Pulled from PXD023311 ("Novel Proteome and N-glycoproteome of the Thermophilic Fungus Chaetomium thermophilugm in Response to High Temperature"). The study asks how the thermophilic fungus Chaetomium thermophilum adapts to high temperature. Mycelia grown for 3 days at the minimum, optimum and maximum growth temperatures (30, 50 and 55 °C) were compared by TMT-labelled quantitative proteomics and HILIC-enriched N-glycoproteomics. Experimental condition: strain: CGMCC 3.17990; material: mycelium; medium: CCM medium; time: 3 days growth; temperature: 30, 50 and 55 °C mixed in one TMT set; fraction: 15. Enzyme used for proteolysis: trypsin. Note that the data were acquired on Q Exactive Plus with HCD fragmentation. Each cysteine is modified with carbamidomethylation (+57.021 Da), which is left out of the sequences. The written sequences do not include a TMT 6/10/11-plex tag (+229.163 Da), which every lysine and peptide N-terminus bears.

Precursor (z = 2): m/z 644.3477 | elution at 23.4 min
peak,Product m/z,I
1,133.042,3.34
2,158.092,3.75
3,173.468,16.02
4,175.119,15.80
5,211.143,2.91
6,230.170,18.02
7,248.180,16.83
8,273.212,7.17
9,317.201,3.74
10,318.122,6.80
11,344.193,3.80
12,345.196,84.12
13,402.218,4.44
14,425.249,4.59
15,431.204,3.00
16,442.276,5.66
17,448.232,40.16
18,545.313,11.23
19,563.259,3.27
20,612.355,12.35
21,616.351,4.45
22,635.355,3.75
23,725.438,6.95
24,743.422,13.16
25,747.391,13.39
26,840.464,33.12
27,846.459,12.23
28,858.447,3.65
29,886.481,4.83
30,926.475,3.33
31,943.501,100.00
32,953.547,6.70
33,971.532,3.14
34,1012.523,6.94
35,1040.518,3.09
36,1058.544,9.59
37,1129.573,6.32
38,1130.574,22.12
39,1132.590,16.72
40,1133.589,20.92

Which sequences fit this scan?
N(deam)GPLIDLCR
Posterior probability: 99%
Other candidates: -

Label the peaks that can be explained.
943.501,y8
345.196,b1
448.232,y3
840.464,b6
230.170,tag ion
175.119,y1
612.355,b4
725.438,b5
318.122,y2-NH3
953.547,b7
886.481,y7
402.218,b2
158.092,y1-NH3
317.201,a1
133.042,Imm-C(cam)
926.475,y8-NH3
563.259,y4
431.204,y3-NH3
211.143,internal PL

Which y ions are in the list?
y1, y3, y4, y7 and y8.

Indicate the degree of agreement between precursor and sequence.
The mass error is -3.7 ppm, as the calculated m/z is 644.3501.

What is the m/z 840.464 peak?
Ion b6 is the peak at m/z 840.464: the first 6 residues (NGPLID), charge 1+.